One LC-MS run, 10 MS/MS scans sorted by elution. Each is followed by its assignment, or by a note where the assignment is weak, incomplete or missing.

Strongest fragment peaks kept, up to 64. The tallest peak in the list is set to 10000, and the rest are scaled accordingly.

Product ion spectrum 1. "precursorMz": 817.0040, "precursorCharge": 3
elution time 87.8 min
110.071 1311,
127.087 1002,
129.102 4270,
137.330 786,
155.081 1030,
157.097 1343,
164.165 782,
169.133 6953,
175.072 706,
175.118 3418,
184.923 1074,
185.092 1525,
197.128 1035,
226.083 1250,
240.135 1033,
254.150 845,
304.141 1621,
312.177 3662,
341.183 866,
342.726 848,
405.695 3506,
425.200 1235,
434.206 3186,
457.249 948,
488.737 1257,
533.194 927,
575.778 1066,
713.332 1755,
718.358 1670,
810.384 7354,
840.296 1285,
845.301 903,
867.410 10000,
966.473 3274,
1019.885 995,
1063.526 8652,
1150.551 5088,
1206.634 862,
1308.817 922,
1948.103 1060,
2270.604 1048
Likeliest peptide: SSS(+79.97)PHSS(+79.97)PGNTVSPVGPGSQEHR picked at isotope +1 (prob. 35%) / SSSPHS(+79.97)S(+79.97)PGNTVSPVGPGSQEHR picked at isotope +1 (prob. 25%) / SSS(+79.97)PHS(+79.97)SPGNTVSPVGPGSQEHR picked at isotope +1 (prob. 15%)
These differ only in where the modification sits.
Peak labels, taking the likeliest candidate:
110.071 1311 "imm H",
127.087 1002 "internal PG-CO",
129.102 4270 "internal VG-CO",
137.330 786 "unknown",
155.081 1030 "internal PG",
157.097 1343 "internal VG",
164.165 782 "unknown",
169.133 6953 "internal PV-CO",
175.072 706 "b2",
175.118 3418 "y1",
184.923 1074 "unknown",
185.092 1525 "internal SP",
197.128 1035 "internal PV",
226.083 1250 "unknown",
240.135 1033 "unknown",
254.150 845 "internal PVG",
304.141 1621 "unknown",
312.177 3662 "y2",
341.183 866 "internal SPVG",
342.726 848 "unknown",
405.695 3506 "y7²⁺",
425.200 1235 "y8-H2O²⁺",
434.206 3186 "y8²⁺",
457.249 948 "unknown",
488.737 1257 "unknown",
533.194 927 "unknown",
575.778 1066 "y11²⁺",
713.332 1755 "y6",
718.358 1670 "unknown",
810.384 7354 "y7",
840.296 1285 "unknown",
845.301 903 "unknown",
867.410 10000 "y8",
966.473 3274 "y9",
1019.885 995 "unknown",
1063.526 8652 "y10",
1150.551 5088 "y11",
1206.634 862 "unknown",
1308.817 922 "unknown",
1948.103 1060 "unknown",
2270.604 1048 "unknown"

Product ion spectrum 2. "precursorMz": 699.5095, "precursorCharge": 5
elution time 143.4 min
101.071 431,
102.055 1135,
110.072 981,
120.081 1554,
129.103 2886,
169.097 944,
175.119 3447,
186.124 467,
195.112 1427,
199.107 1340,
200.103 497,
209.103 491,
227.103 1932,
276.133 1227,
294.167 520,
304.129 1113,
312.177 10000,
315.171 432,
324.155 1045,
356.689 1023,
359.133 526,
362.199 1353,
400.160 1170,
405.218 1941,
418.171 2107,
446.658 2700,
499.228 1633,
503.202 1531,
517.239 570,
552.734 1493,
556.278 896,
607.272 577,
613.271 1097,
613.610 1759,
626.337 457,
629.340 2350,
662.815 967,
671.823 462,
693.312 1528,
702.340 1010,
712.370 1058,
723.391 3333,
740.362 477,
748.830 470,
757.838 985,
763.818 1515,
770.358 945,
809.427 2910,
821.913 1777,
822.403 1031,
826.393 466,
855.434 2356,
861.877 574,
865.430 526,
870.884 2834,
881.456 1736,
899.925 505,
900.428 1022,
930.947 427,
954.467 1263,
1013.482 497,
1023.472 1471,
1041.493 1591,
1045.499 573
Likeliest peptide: SS(+79.97)FNVSDVARPEAAGSPPEEGGC(+57.02)TEGTPAKDHR picked at isotope +1 (prob. 45%) / S(+79.97)SFNVSDVARPEAAGSPPEEGGC(+57.02)TEGTPAKDHR picked at isotope +1 (prob. 40%)
These differ only in where the modification sits.
Protein's organism: Homo sapiens
Peak labels, taking the likeliest candidate:
101.071 431 "unknown",
102.055 1135 "imm E",
110.072 981 "imm H",
120.081 1554 "imm F",
129.103 2886 "unknown",
169.097 944 "internal PA",
175.119 3447 "y1",
186.124 467 "unknown",
195.112 1427 "internal PP",
199.107 1340 "internal TP",
200.103 497 "internal AAG",
209.103 491 "unknown",
227.103 1932 "internal PE",
276.133 1227 "unknown",
294.167 520 "y2-H2O",
304.129 1113 "b3-H3PO4",
312.177 10000 "y2",
315.171 432 "unknown",
324.155 1045 "internal PPE",
356.689 1023 "unknown",
359.133 526 "unknown",
362.199 1353 "y6²⁺",
400.160 1170 "unknown",
405.218 1941 "unknown",
418.171 2107 "b4-H3PO4",
446.658 2700 "unknown",
499.228 1633 "unknown",
503.202 1531 "unknown",
517.239 570 "b5-H3PO4",
552.734 1493 "unknown",
556.278 896 "y10²⁺",
607.272 577 "unknown",
613.271 1097 "y17³⁺",
613.610 1759 "y17³⁺ M+1",
626.337 457 "y5",
629.340 2350 "unknown",
662.815 967 "unknown",
671.823 462 "b13-H3PO4²⁺",
693.312 1528 "y13²⁺",
702.340 1010 "unknown",
712.370 1058 "unknown",
723.391 3333 "y6",
740.362 477 "unknown",
748.830 470 "y14-H2O²⁺",
757.838 985 "y14²⁺",
763.818 1515 "unknown",
770.358 945 "unknown",
809.427 2910 "unknown",
821.913 1777 "unknown",
822.403 1031 "unknown",
826.393 466 "unknown",
855.434 2356 "unknown",
861.877 574 "y16-H2O²⁺",
865.430 526 "unknown",
870.884 2834 "y16²⁺",
881.456 1736 "y8",
899.925 505 "unknown",
900.428 1022 "unknown",
930.947 427 "unknown",
954.467 1263 "unknown",
1013.482 497 "unknown",
1023.472 1471 "unknown",
1041.493 1591 "unknown",
1045.499 573 "b10-H3PO4"

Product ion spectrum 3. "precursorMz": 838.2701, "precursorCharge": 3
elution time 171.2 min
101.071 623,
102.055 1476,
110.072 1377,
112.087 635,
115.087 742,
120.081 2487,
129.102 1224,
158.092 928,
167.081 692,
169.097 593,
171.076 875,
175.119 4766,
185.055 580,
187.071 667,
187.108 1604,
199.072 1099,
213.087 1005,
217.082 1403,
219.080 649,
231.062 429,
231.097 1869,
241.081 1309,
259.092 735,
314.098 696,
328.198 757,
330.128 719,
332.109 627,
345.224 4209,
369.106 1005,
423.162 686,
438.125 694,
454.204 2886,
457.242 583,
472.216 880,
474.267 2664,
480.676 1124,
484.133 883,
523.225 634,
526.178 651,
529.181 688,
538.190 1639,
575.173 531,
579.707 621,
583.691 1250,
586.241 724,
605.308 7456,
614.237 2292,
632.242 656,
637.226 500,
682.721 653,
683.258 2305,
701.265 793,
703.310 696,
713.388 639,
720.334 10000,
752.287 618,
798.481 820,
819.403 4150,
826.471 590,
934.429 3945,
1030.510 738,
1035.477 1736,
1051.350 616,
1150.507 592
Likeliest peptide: EEGRC(+57.02)S(+79.97)S(+79.97)S(+79.97)DDDTDVDMEGLR (prob. 95%)
Molecular formula: C85H140N27O51P3S2
Bond coverage: 12 of 19
Protein's organism: Homo sapiens
Peak labels:
101.071 623 "unknown",
102.055 1476 "a1",
110.072 1377 "unknown",
112.087 635 "imm R-NH3",
115.087 742 "unknown",
120.081 2487 "unknown",
129.102 1224 "unknown",
158.092 928 "y1-NH3",
167.081 692 "unknown",
169.097 593 "unknown",
171.076 875 "unknown",
175.119 4766 "y1",
185.055 580 "unknown",
187.071 667 "internal EG",
187.108 1604 "unknown",
199.072 1099 "internal DT-H2O",
213.087 1005 "unknown",
217.082 1403 "internal DT",
219.080 649 "unknown",
231.062 429 "internal DD",
231.097 1869 "a2",
241.081 1309 "b2-H2O",
259.092 735 "b2",
314.098 696 "internal DDT-H2O",
328.198 757 "y3-NH3",
330.128 719 "internal DVD",
332.109 627 "internal DDT",
345.224 4209 "y3",
369.106 1005 "unknown",
423.162 686 "unknown",
438.125 694 "unknown",
454.204 2886 "b4-H2O",
457.242 583 "y4-NH3",
472.216 880 "b4",
474.267 2664 "y4",
480.676 1124 "unknown",
484.133 883 "unknown",
523.225 634 "unknown",
526.178 651 "unknown",
529.181 688 "unknown",
538.190 1639 "unknown",
575.173 531 "unknown",
579.707 621 "unknown",
583.691 1250 "unknown",
586.241 724 "unknown",
605.308 7456 "y5",
614.237 2292 "b5-H2O",
632.242 656 "b5",
637.226 500 "unknown",
682.721 653 "unknown",
683.258 2305 "unknown",
701.265 793 "b6-H3PO4",
703.310 696 "y6-NH3",
713.388 639 "unknown",
720.334 10000 "y6",
752.287 618 "unknown",
798.481 820 "unknown",
819.403 4150 "y7",
826.471 590 "unknown",
934.429 3945 "y8",
1030.510 738 "unknown",
1035.477 1736 "y9",
1051.350 616 "unknown",
1150.507 592 "y10"

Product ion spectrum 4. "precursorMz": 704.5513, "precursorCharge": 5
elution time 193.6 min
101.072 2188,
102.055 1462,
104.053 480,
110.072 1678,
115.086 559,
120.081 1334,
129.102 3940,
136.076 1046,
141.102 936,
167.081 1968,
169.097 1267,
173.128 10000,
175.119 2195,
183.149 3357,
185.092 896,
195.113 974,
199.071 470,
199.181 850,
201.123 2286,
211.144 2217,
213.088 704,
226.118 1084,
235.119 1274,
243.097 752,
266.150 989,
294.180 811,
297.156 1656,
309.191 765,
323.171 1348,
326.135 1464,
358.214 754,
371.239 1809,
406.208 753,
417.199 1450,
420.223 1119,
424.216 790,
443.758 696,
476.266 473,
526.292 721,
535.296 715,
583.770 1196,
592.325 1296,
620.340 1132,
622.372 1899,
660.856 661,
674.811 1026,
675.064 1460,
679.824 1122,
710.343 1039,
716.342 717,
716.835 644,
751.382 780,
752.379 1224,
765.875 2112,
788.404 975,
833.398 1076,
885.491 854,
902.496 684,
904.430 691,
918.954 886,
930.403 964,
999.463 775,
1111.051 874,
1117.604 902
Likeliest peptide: no confident match

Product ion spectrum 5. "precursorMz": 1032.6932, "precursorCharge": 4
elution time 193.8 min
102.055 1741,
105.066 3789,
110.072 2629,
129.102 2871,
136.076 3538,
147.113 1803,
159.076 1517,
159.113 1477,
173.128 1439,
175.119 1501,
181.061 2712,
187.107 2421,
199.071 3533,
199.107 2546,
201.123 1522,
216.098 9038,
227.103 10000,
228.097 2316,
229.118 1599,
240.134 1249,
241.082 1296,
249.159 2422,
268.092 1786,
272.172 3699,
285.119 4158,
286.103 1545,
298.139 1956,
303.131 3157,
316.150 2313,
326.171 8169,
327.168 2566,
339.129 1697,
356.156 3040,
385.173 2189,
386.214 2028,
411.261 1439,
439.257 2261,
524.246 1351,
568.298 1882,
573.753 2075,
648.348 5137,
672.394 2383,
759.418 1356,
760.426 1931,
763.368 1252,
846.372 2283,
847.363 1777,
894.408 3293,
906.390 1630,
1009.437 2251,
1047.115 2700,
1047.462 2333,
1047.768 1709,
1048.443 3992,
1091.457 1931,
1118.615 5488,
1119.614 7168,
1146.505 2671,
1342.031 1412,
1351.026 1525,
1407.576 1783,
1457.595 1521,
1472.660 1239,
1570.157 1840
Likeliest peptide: SQSASVESIPEVLEEC(+57.02)TSPADHSDS(+79.97)ASVHDMDYVNPR picked at isotope +2 (prob. 45%) / SQSASVESIPEVLEEC(+57.02)TSPADHSDSAS(+79.97)VHDMDYVNPR picked at isotope +2 (prob. 30%) / SQSASVESIPEVLEEC(+57.02)TSPADHS(+79.97)DSASVHDMDYVNPR picked at isotope +2 (prob. 10%)
These differ only in where the modification sits.
Protein's organism: Homo sapiens
Peak labels, taking the likeliest candidate:
102.055 1741 "imm E",
105.066 3789 "unknown",
110.072 2629 "imm H",
129.102 2871 "unknown",
136.076 3538 "imm Y",
147.113 1803 "unknown",
159.076 1517 "unknown",
159.113 1477 "unknown",
173.128 1439 "unknown",
175.119 1501 "y1",
181.061 2712 "unknown",
187.107 2421 "unknown",
199.071 3533 "b2-NH3",
199.107 2546 "unknown",
201.123 1522 "unknown",
216.098 9038 "b2",
227.103 10000 "unknown",
228.097 2316 "unknown",
229.118 1599 "unknown",
240.134 1249 "unknown",
241.082 1296 "unknown",
249.159 2422 "unknown",
268.092 1786 "unknown",
272.172 3699 "y2",
285.119 4158 "b3-H2O",
286.103 1545 "b3-NH3",
298.139 1956 "internal SVE-H2O",
303.131 3157 "b3",
316.150 2313 "internal SVE",
326.171 8169 "internal PEV",
327.168 2566 "unknown",
339.129 1697 "unknown",
356.156 3040 "b4-H2O",
385.173 2189 "unknown",
386.214 2028 "y3",
411.261 1439 "unknown",
439.257 2261 "internal IPEV",
524.246 1351 "unknown",
568.298 1882 "internal PEVLE",
573.753 2075 "y9²⁺",
648.348 5137 "y5",
672.394 2383 "unknown",
759.418 1356 "unknown",
760.426 1931 "unknown",
763.368 1252 "y6",
846.372 2283 "unknown",
847.363 1777 "unknown",
894.408 3293 "y7",
906.390 1630 "y16-H3PO4²⁺",
1009.437 2251 "y8",
1047.115 2700 "unknown",
1047.462 2333 "unknown",
1047.768 1709 "unknown",
1048.443 3992 "unknown",
1091.457 1931 "y20-H3PO4²⁺",
1118.615 5488 "unknown",
1119.614 7168 "unknown",
1146.505 2671 "y9",
1342.031 1412 "unknown",
1351.026 1525 "y24-H3PO4²⁺",
1407.576 1783 "y25-H3PO4²⁺",
1457.595 1521 "unknown",
1472.660 1239 "y13-H3PO4",
1570.157 1840 "y28-H3PO4²⁺"

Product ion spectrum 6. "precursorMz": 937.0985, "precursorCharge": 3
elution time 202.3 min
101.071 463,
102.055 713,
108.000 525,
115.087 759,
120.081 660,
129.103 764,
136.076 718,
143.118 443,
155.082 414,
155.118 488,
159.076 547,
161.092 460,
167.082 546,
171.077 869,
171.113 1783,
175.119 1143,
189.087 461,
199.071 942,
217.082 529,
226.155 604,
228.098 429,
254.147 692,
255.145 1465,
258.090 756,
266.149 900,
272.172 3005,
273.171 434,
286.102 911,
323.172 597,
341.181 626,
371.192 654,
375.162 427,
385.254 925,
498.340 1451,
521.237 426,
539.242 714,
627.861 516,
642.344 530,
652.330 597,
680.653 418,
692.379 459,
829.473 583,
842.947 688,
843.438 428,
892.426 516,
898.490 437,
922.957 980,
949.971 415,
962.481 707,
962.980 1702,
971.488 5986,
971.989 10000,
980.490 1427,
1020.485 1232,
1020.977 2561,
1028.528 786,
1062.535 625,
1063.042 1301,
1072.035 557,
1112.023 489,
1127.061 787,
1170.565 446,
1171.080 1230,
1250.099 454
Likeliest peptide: LGTS(+79.97)ESLPC(+57.02)TAEELSRS(+79.97)TTELLPR picked at isotope +2 (prob. 25%) / LGTSES(+79.97)LPC(+57.02)TAEELSRS(+79.97)TTELLPR picked at isotope +2 (prob. 20%) / LGT(+79.97)SESLPC(+57.02)TAEELSRS(+79.97)TTELLPR picked at isotope +2 (prob. 15%) / LGTS(+79.97)ESLPC(+57.02)TAEELS(+79.97)RSTTELLPR picked at isotope +2 (prob. 10%)
These differ only in where the modification sits.
Peak labels, taking the likeliest candidate:
101.071 463 "unknown",
102.055 713 "imm E",
108.000 525 "unknown",
115.087 759 "unknown",
120.081 660 "unknown",
129.103 764 "unknown",
136.076 718 "unknown",
143.118 443 "a2",
155.082 414 "unknown",
155.118 488 "unknown",
159.076 547 "unknown",
161.092 460 "unknown",
167.082 546 "unknown",
171.077 869 "unknown",
171.113 1783 "b2",
175.119 1143 "y1",
189.087 461 "unknown",
199.071 942 "unknown",
217.082 529 "unknown",
226.155 604 "unknown",
228.098 429 "unknown",
254.147 692 "b3-H2O",
255.145 1465 "y2-NH3",
258.090 756 "unknown",
266.149 900 "unknown",
272.172 3005 "y2",
273.171 434 "unknown",
286.102 911 "unknown",
323.172 597 "unknown",
341.181 626 "b4-H3PO4",
371.192 654 "unknown",
375.162 427 "unknown",
385.254 925 "y3",
498.340 1451 "y4",
521.237 426 "unknown",
539.242 714 "unknown",
627.861 516 "y11-H3PO4²⁺",
642.344 530 "unknown",
652.330 597 "unknown",
680.653 418 "unknown",
692.379 459 "y12-H3PO4²⁺",
829.473 583 "y7",
842.947 688 "y15-H3PO4²⁺",
843.438 428 "unknown",
892.426 516 "unknown",
898.490 437 "y8-H3PO4",
922.957 980 "y16-H3PO4²⁺",
949.971 415 "unknown",
962.481 707 "unknown",
962.980 1702 "unknown",
971.488 5986 "y17-H3PO4²⁺",
971.989 10000 "y17-H3PO4²⁺ M+1",
980.490 1427 "unknown",
1020.485 1232 "y17²⁺",
1020.977 2561 "unknown",
1028.528 786 "unknown",
1062.535 625 "unknown",
1063.042 1301 "unknown",
1072.035 557 "unknown",
1112.023 489 "y19-NH3²⁺",
1127.061 787 "unknown",
1170.565 446 "unknown",
1171.080 1230 "unknown",
1250.099 454 "unknown"

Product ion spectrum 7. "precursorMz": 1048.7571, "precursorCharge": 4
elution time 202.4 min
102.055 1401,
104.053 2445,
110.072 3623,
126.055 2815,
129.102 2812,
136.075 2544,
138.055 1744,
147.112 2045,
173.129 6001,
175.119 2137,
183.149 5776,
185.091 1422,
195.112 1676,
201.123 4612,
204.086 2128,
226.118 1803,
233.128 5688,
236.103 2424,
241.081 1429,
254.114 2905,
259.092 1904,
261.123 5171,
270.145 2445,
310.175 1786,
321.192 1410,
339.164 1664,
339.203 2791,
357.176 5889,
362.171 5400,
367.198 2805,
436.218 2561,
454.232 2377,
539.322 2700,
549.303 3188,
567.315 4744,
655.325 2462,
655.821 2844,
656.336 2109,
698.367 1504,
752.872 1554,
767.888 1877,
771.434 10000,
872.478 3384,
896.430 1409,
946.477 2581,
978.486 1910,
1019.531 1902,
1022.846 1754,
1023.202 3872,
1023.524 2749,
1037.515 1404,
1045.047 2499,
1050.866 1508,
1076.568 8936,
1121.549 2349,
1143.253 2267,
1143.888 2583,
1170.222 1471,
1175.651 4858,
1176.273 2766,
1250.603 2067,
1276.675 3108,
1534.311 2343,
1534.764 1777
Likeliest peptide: TVSS(+79.97)PIPYTPS(+79.97)PSSSRPISPGLSYASHTVGFTPPTSLTR picked at isotope +2 (prob. 20%) / TVSS(+79.97)PIPYTPSPSSSRPIS(+79.97)PGLSYASHTVGFTPPTSLTR picked at isotope +2 (prob. 15%) / TVS(+79.97)SPIPYTPS(+79.97)PSSSRPISPGLSYASHTVGFTPPTSLTR picked at isotope +2 (prob. 15%) / TVS(+79.97)SPIPYTPSPSSSRPIS(+79.97)PGLSYASHTVGFTPPTSLTR picked at isotope +2 (prob. 10%)
These differ only in where the modification sits.
Peak labels, taking the likeliest candidate:
102.055 1401 "unknown",
104.053 2445 "unknown",
110.072 3623 "imm H",
126.055 2815 "unknown",
129.102 2812 "unknown",
136.075 2544 "imm Y",
138.055 1744 "unknown",
147.112 2045 "unknown",
173.129 6001 "a2",
175.119 2137 "y1",
183.149 5776 "unknown",
185.091 1422 "unknown",
195.112 1676 "unknown",
201.123 4612 "b2",
204.086 2128 "unknown",
226.118 1803 "unknown",
233.128 5688 "unknown",
236.103 2424 "unknown",
241.081 1429 "unknown",
254.114 2905 "unknown",
259.092 1904 "unknown",
261.123 5171 "unknown",
270.145 2445 "b3-H2O",
310.175 1786 "unknown",
321.192 1410 "unknown",
339.164 1664 "unknown",
339.203 2791 "unknown",
357.176 5889 "b4-H3PO4",
362.171 5400 "internal PYT",
367.198 2805 "unknown",
436.218 2561 "unknown",
454.232 2377 "b5-H3PO4",
539.322 2700 "unknown",
549.303 3188 "unknown",
567.315 4744 "b6-H3PO4",
655.325 2462 "unknown",
655.821 2844 "unknown",
656.336 2109 "unknown",
698.367 1504 "y13-H2O²⁺",
752.872 1554 "unknown",
767.888 1877 "unknown",
771.434 10000 "y7",
872.478 3384 "y8",
896.430 1409 "unknown",
946.477 2581 "unknown",
978.486 1910 "unknown",
1019.531 1902 "unknown",
1022.846 1754 "unknown",
1023.202 3872 "unknown",
1023.524 2749 "unknown",
1037.515 1404 "unknown",
1045.047 2499 "y20²⁺",
1050.866 1508 "unknown",
1076.568 8936 "y10",
1121.549 2349 "unknown",
1143.253 2267 "unknown",
1143.888 2583 "unknown",
1170.222 1471 "unknown",
1175.651 4858 "y11",
1176.273 2766 "unknown",
1250.603 2067 "unknown",
1276.675 3108 "y12",
1534.311 2343 "unknown",
1534.764 1777 "unknown"

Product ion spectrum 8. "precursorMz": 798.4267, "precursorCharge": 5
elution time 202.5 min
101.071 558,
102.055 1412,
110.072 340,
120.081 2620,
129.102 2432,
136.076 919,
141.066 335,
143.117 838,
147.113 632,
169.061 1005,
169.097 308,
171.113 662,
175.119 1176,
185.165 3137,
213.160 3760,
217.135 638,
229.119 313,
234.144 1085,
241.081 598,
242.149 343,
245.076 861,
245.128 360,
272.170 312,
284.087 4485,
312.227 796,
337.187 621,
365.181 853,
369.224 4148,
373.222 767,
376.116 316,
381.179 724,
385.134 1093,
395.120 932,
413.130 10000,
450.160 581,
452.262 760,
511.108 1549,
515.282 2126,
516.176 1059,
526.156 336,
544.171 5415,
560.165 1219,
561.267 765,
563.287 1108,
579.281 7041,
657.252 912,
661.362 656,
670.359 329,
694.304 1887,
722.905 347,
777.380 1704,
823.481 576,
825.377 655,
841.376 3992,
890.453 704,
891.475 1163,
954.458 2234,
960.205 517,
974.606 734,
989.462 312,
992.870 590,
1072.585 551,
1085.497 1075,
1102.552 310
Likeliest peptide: IVVAGNNEDVSFSRPADLDLIQSTPFKPLALKT(+79.97)PPR picked at isotope +2 (prob. 55%)
Peak labels:
101.071 558 "imm Q",
102.055 1412 "imm E",
110.072 340 "unknown",
120.081 2620 "imm F",
129.102 2432 "unknown",
136.076 919 "unknown",
141.066 335 "unknown",
143.117 838 "unknown",
147.113 632 "unknown",
169.061 1005 "unknown",
169.097 308 "unknown",
171.113 662 "unknown",
175.119 1176 "y1",
185.165 3137 "a2",
213.160 3760 "b2",
217.135 638 "unknown",
229.119 313 "unknown",
234.144 1085 "unknown",
241.081 598 "unknown",
242.149 343 "unknown",
245.076 861 "unknown",
245.128 360 "unknown",
272.170 312 "y2",
284.087 4485 "unknown",
312.227 796 "b3",
337.187 621 "unknown",
365.181 853 "unknown",
369.224 4148 "y3",
373.222 767 "internal PFK",
376.116 316 "unknown",
381.179 724 "unknown",
385.134 1093 "unknown",
395.120 932 "unknown",
413.130 10000 "unknown",
450.160 581 "unknown",
452.262 760 "y4-H3PO4",
511.108 1549 "unknown",
515.282 2126 "unknown",
516.176 1059 "unknown",
526.156 336 "unknown",
544.171 5415 "unknown",
560.165 1219 "unknown",
561.267 765 "unknown",
563.287 1108 "unknown",
579.281 7041 "unknown",
657.252 912 "unknown",
661.362 656 "unknown",
670.359 329 "unknown",
694.304 1887 "unknown",
722.905 347 "y12²⁺",
777.380 1704 "unknown",
823.481 576 "unknown",
825.377 655 "unknown",
841.376 3992 "unknown",
890.453 704 "unknown",
891.475 1163 "unknown",
954.458 2234 "unknown",
960.205 517 "unknown",
974.606 734 "y9-H3PO4",
989.462 312 "unknown",
992.870 590 "unknown",
1072.585 551 "y9",
1085.497 1075 "unknown",
1102.552 310 "unknown"

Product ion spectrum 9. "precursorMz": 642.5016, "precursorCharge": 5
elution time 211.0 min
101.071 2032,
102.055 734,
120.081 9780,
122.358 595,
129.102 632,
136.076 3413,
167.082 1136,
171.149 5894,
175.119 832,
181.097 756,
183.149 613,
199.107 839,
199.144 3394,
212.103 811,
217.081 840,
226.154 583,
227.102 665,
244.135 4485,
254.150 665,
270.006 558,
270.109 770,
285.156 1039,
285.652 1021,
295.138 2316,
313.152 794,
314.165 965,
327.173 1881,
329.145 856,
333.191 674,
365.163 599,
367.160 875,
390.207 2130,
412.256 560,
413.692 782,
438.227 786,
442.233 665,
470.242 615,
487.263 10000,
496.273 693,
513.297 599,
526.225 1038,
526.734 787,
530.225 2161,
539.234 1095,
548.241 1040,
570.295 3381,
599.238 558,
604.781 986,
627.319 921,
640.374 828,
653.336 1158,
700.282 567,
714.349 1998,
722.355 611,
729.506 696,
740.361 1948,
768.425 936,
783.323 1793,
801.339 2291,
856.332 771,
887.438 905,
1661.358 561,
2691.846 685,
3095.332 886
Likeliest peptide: VVLGDGVQLPPGDYSTT(+79.97)PGGTLFSTT(+79.97)PGGTR picked at isotope +1 (prob. 30%) / VVLGDGVQLPPGDYSTTPGGTLFS(+79.97)TT(+79.97)PGGTR picked at isotope +1 (prob. 15%) / VVLGDGVQLPPGDYS(+79.97)TTPGGTLFSTT(+79.97)PGGTR picked at isotope +1 (prob. 10%) / VVLGDGVQLPPGDYSTTPGGT(+79.97)LFSTT(+79.97)PGGTR picked at isotope +1 (prob. 10%)
These differ only in where the modification sits.
Peak labels, taking the likeliest candidate:
101.071 2032 "imm Q",
102.055 734 "unknown",
120.081 9780 "imm F",
122.358 595 "unknown",
129.102 632 "unknown",
136.076 3413 "imm Y",
167.082 1136 "unknown",
171.149 5894 "a2",
175.119 832 "y1",
181.097 756 "unknown",
183.149 613 "unknown",
199.107 839 "unknown",
199.144 3394 "b2",
212.103 811 "internal PGG",
217.081 840 "unknown",
226.154 583 "unknown",
227.102 665 "unknown",
244.135 4485 "y5²⁺",
254.150 665 "unknown",
270.006 558 "unknown",
270.109 770 "internal PGD",
285.156 1039 "internal GVQ",
285.652 1021 "y6-H3PO4²⁺",
295.138 2316 "unknown",
313.152 794 "internal PGGT",
314.165 965 "unknown",
327.173 1881 "unknown",
329.145 856 "internal GDGV",
333.191 674 "y3",
365.163 599 "unknown",
367.160 875 "internal PPGD",
390.207 2130 "y4",
412.256 560 "unknown",
413.692 782 "unknown",
438.227 786 "unknown",
442.233 665 "unknown",
470.242 615 "unknown",
487.263 10000 "y5",
496.273 693 "unknown",
513.297 599 "unknown",
526.225 1038 "unknown",
526.734 787 "unknown",
530.225 2161 "internal PPGDY",
539.234 1095 "unknown",
548.241 1040 "unknown",
570.295 3381 "y6-H3PO4",
599.238 558 "unknown",
604.781 986 "unknown",
627.319 921 "unknown",
640.374 828 "unknown",
653.336 1158 "unknown",
700.282 567 "unknown",
714.349 1998 "unknown",
722.355 611 "unknown",
729.506 696 "unknown",
740.361 1948 "unknown",
768.425 936 "b8",
783.323 1793 "unknown",
801.339 2291 "unknown",
856.332 771 "unknown",
887.438 905 "unknown",
1661.358 561 "unknown",
2691.846 685 "unknown",
3095.332 886 "unknown"

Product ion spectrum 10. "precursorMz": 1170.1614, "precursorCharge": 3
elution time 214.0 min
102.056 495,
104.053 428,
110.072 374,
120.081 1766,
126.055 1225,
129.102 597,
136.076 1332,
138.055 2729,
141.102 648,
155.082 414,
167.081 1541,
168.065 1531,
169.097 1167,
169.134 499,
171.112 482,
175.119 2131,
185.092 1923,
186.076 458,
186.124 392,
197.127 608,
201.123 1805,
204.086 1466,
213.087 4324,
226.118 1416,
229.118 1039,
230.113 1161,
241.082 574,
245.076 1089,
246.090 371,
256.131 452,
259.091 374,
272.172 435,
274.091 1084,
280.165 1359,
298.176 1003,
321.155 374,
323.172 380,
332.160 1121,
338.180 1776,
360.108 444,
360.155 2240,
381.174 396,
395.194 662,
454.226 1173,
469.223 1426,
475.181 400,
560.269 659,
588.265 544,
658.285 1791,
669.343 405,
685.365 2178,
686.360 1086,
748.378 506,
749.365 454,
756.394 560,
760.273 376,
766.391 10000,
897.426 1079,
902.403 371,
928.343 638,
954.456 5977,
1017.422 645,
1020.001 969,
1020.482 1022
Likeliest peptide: DLPDFPS(+79.97)INMDPAGLDDEDDTSIGMPSLMYR picked at isotope +1 (prob. 45%) / DLPDFPSINMDPAGLDDEDDTS(+79.97)IGMPSLMYR picked at isotope +1 (prob. 25%) / DLPDFPSINMDPAGLDDEDDT(+79.97)SIGMPSLMYR picked at isotope +1 (prob. 15%)
These differ only in where the modification sits.
Protein's organism: Homo sapiens
Peak labels, taking the likeliest candidate:
102.056 495 "imm E",
104.053 428 "imm M",
110.072 374 "unknown",
120.081 1766 "imm F",
126.055 1225 "unknown",
129.102 597 "unknown",
136.076 1332 "imm Y",
138.055 2729 "unknown",
141.102 648 "internal PA-CO",
155.082 414 "unknown",
167.081 1541 "internal PS-H2O",
168.065 1531 "unknown",
169.097 1167 "internal PA",
169.134 499 "unknown",
171.112 482 "internal GL",
175.119 2131 "y1",
185.092 1923 "internal PS",
186.076 458 "unknown",
186.124 392 "unknown",
197.127 608 "unknown",
201.123 1805 "a2",
204.086 1466 "unknown",
213.087 4324 "internal PD",
226.118 1416 "internal PAG",
229.118 1039 "b2",
230.113 1161 "unknown",
241.082 574 "unknown",
245.076 1089 "internal DE",
246.090 371 "internal NM",
256.131 452 "unknown",
259.091 374 "unknown",
272.172 435 "unknown",
274.091 1084 "unknown",
280.165 1359 "unknown",
298.176 1003 "a3",
321.155 374 "y2-NH3",
323.172 380 "unknown",
332.160 1121 "unknown",
338.180 1776 "y2",
360.108 444 "unknown",
360.155 2240 "internal PDF",
381.174 396 "unknown",
395.194 662 "unknown",
454.226 1173 "internal PAGLD",
469.223 1426 "y3",
475.181 400 "unknown",
560.269 659 "a5",
588.265 544 "b5",
658.285 1791 "unknown",
669.343 405 "y5",
685.365 2178 "unknown",
686.360 1086 "unknown",
748.378 506 "y6-H2O",
749.365 454 "y6-NH3",
756.394 560 "unknown",
760.273 376 "unknown",
766.391 10000 "y6",
897.426 1079 "y7",
902.403 371 "unknown",
928.343 638 "unknown",
954.456 5977 "y8",
1017.422 645 "unknown",
1020.001 969 "unknown",
1020.482 1022 "unknown"

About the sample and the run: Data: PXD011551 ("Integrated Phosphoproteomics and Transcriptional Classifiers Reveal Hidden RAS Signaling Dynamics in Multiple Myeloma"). Sampled organism(s): Homo sapiens. Experimental condition: health: multiple myeloma; strain: MM.1S; extract: phosphopeptide enrichment (Fe3+-IMAC). Digestion protease: trypsin. Acquisition details: instrument Q Exactive Plus, fragmentation HCD.